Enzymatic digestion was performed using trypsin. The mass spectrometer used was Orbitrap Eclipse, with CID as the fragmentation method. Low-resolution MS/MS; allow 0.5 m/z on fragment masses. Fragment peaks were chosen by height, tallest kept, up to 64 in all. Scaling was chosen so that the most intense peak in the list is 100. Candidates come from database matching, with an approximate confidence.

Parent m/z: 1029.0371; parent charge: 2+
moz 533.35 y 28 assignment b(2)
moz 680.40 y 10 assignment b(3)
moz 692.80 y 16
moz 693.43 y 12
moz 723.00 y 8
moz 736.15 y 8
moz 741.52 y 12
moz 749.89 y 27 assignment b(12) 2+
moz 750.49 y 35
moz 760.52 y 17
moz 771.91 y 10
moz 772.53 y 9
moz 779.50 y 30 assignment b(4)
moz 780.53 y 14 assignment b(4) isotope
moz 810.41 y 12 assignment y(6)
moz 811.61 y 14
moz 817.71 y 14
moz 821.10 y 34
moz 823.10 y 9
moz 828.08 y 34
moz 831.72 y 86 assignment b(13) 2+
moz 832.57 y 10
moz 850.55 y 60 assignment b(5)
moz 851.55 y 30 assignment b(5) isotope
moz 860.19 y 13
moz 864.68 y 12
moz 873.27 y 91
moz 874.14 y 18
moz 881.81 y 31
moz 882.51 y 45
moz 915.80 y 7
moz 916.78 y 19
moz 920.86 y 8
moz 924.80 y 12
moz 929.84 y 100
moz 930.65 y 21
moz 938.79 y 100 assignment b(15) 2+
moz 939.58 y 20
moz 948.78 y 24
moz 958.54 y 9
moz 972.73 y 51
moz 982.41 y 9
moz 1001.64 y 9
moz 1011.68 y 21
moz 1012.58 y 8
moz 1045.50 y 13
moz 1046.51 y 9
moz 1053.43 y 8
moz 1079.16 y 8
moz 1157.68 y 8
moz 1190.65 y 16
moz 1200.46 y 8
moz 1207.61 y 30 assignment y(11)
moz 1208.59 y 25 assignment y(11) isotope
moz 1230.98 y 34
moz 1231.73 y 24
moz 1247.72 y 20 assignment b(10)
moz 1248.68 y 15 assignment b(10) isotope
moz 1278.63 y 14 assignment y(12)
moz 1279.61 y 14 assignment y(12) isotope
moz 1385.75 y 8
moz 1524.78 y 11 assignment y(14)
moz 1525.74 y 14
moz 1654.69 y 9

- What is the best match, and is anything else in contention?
  (+304.21)-LDFVAPATGAHNYTLY
ID confidence: almost certain, 99%